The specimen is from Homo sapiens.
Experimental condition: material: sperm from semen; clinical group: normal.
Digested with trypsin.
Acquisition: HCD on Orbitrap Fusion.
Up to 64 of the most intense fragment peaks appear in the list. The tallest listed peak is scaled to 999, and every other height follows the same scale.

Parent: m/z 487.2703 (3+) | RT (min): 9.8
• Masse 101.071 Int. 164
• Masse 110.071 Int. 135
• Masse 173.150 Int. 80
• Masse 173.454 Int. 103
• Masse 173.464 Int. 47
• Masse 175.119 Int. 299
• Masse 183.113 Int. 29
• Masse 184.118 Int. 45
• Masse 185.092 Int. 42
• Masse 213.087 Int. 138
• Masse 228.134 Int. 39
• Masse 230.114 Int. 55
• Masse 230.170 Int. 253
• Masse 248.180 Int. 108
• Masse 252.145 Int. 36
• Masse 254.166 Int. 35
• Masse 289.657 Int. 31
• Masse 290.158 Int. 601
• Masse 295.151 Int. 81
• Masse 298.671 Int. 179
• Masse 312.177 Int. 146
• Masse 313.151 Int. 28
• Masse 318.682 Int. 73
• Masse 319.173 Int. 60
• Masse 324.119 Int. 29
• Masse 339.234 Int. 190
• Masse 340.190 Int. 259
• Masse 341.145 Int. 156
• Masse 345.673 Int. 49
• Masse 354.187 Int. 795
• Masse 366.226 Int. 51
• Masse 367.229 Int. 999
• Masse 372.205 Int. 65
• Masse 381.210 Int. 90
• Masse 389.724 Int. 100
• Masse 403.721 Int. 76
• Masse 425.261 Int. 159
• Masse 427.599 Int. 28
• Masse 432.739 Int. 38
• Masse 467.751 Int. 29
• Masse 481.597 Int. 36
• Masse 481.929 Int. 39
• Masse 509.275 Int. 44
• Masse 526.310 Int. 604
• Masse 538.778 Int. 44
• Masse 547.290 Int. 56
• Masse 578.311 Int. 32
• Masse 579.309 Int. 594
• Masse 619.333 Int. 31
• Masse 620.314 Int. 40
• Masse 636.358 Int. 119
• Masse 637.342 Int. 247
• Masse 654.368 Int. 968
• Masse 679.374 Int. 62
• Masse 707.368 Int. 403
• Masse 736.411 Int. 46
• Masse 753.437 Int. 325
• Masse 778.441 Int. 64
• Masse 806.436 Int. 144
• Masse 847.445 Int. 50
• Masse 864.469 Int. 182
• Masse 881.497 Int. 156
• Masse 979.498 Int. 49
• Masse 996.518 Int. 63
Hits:
1) [+229.1629]-HPDQVQTLHR (prob. 99%)
PTMs: a TMT 6/10/11-plex tag on the N-terminus; Precursor error: -0.3 ppm; Bonds covered: 9 of 9; From protein: Leucine-rich repeat-containing protein 37B (LRRC37B, Q96QE4); Position in protein: 474-483; Taxon: Homo sapiens; Stretches of unproven order: none
Assigned peaks: y(1)+ (175.119), y(2)+ (312.177), y(3)+ (425.261), y(4)+ (526.310), y(5)+ (654.368), y(6)+ (753.437), y(7)+ (881.497), y(8)+ (996.518), y(9)++ (547.290), b(1)+ (367.229), b(1)++ (184.118), b(3)+ (579.309), b(3)++ (290.158), b(4)+ (707.368), b(4)++ (354.187), b(5)+ (806.436), b(5)++ (403.721), b(6)++ (467.751), y(2)-NH3+ (295.151), y(5)-H2O+ (636.358), y(5)-NH3+ (637.342), y(5)-H2O++ (318.682), y(5)-NH3++ (319.173), y(6)-NH3+ (736.411), y(7)-NH3+ (864.469), y(7)-NH3++ (432.739), y(8)-NH3+ (979.498), y(9)-NH3++ (538.778), b(4)-NH3++ (345.673), a(1)+ (339.234), a(4)+ (679.374), a(5)+ (778.441), p-NH3+++ (481.597), internal PD-CO (185.092), internal PD (213.087), internal QV (228.134), internal QT (230.114), internal PDQ (341.145), imm. Q (101.071), imm. H (110.071), whole tag (230.170), p-NH3+++ isotope (481.929)